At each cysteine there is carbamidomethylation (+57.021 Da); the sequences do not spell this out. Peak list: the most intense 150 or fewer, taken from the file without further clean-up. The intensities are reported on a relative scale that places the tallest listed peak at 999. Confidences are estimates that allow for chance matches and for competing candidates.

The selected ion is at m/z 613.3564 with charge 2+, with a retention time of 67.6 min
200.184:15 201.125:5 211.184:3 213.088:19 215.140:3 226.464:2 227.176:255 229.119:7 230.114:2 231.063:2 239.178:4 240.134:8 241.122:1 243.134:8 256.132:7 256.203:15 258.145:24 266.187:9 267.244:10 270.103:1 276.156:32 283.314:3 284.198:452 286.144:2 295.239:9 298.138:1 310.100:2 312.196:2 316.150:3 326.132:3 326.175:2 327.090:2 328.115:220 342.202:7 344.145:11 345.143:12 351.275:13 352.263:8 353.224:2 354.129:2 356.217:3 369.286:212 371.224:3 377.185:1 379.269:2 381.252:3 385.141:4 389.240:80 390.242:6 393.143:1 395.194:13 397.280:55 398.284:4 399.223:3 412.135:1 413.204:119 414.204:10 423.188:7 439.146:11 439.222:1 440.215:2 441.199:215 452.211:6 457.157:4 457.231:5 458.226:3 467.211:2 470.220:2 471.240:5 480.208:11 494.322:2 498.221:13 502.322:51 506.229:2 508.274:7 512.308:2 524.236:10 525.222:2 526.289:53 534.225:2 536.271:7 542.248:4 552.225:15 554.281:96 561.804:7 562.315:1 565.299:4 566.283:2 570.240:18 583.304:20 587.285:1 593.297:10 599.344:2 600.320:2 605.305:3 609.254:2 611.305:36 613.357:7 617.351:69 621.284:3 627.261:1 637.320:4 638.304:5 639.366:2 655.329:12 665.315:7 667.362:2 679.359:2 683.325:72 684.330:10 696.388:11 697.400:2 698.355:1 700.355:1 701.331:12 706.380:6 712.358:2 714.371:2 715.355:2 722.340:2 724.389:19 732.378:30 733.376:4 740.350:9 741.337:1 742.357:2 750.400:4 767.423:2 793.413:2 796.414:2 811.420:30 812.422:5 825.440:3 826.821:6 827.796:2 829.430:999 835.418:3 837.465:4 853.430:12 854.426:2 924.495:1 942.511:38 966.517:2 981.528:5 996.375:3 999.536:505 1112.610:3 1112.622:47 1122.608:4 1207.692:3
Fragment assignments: y_2 +EK (276.156), y_3 +I (389.240), y_4 +I (502.322), y_5 +D (617.351), y_6 +D (732.378), y_7 +P (829.430), y_8 +I (942.511), y_9 +G (999.536), y_10 +L (1112.622), b_2 +LL (227.176), b_3 +G (284.198), b_4 +I (397.280), b_7 +PDD (724.389), b_8 +I (837.465), y_2-H2O (258.145), y_5-H2O (599.344), y_5-NH3 (600.320), y_6-H2O (714.371), y_6-NH3 (715.355), y_7-H2O (811.420), y_8-H2O (924.495), y_9-H2O (981.528), b_3-H2O (266.187), b_4-H2O (379.269), b_7-H2O (706.380), a_3 (256.203), a_4 (369.286), a_7 (696.388), p++ (613.357), DI-CO internal (201.125), PD internal (213.088), IE-CO internal (215.140), DI internal (229.119), DD internal (231.063), IE internal (243.134), PDD internal (328.115), DII internal (342.202), DDI internal (344.145), IIE internal (356.217), LGIP internal (381.252), IPDD internal (441.199), DDII internal (457.231), PDDII internal (554.281), PDDIIE internal (683.325), y_3 M+1 (390.242), b_4 M+1 (398.284), PDDIIE internal M+1 (684.330), y_6 M+1 (733.376), y_7-H2O M+1 (812.422)
Candidates:
* LLGIPDDIIEK	very high, 99%
Mods: none
Error: +1.4 ppm
Bond coverage: 9 of 10

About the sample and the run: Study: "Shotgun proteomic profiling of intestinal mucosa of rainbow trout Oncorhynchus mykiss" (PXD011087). Species: Oncorhynchus mykiss. The sample: material: posterior intestinal mucosa; treatment: Yersinia ruckeri biotype 2 (A7959-11) bath exposure; time: 3 days post exposure; extract: FASP tryptic digest. Enzyme: trypsin. Acquisition was done on TripleTOF 5600.